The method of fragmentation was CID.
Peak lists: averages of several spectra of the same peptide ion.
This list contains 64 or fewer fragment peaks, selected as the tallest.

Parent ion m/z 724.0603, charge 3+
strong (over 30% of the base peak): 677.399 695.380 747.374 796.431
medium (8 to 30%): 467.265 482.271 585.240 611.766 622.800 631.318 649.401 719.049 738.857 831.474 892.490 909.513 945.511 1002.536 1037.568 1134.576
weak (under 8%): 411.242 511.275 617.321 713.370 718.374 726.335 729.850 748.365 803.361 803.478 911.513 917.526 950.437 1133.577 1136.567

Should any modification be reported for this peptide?
No.

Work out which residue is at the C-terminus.
Residue: arginine (R).

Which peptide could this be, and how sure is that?
1. NRPVPIPGNGMQLTNVAHVR (99%)

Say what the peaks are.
{"y3": 411.242, "y4": 482.271, "y6": 695.380, "y7": 796.431, "y8": 909.513, "y9": 1037.568, "y14^2": 747.374, "b4": 467.265, "b6": 677.399, "b8": 831.474, "b9": 945.511, "b10": 1002.536, "b11": 1133.577, "b12^2": 631.318, "y8-NH3": 892.490, "y14-NH3^2": 738.857, "b12-NH3^2": 622.800, "a6": 649.401, "a8": 803.478, "a9": 917.526, "precursor-NH3^3": 718.374, "internal-PGNGMQ": 585.240}

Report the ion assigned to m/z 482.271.
Peak m/z 482.271 -> y4: the last 4 residues (AHVR), charge 1+.

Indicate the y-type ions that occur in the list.
y3, y4, y6, y7, y8, y9 and y14.

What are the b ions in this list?
b4, b6, b8, b9, b10, b11 and b12.